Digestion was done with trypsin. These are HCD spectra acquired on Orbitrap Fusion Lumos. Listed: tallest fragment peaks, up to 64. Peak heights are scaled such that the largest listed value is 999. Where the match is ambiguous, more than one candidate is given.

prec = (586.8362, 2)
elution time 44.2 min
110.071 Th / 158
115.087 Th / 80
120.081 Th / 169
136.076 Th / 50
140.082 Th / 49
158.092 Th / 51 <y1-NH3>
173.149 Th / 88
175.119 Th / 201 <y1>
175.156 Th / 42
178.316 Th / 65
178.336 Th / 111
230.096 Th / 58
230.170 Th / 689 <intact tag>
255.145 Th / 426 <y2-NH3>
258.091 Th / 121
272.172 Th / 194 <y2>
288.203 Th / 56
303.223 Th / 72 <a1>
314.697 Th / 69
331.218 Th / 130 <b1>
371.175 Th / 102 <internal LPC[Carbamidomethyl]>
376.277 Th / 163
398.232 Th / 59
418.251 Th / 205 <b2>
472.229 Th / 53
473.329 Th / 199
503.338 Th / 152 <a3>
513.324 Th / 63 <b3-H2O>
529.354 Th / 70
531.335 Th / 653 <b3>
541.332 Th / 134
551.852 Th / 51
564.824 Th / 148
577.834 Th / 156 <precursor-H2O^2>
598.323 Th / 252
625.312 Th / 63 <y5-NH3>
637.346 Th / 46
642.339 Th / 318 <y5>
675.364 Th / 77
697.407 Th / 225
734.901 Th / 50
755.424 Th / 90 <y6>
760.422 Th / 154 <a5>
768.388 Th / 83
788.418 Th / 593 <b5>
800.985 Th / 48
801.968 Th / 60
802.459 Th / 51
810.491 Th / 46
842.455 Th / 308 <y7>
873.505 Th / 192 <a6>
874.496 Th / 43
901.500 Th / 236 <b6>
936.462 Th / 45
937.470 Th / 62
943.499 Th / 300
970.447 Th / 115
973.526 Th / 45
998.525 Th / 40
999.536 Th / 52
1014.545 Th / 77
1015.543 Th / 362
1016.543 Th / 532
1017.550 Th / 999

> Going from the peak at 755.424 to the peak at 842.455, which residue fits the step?
That is a gap of 87.031, so it matches serine (S) (residue mass 87.032).

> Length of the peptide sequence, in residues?
Number of residues: 8.

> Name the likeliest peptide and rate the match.
[TMT6plex]-TSLPC[Carbamidomethyl]IPR (high)

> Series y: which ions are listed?
y1, y2, y5, y6 and y7.

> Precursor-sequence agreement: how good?
The error is -0.7 ppm, given a calculated m/z of 586.8366.

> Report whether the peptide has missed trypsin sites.
The peptide contains none.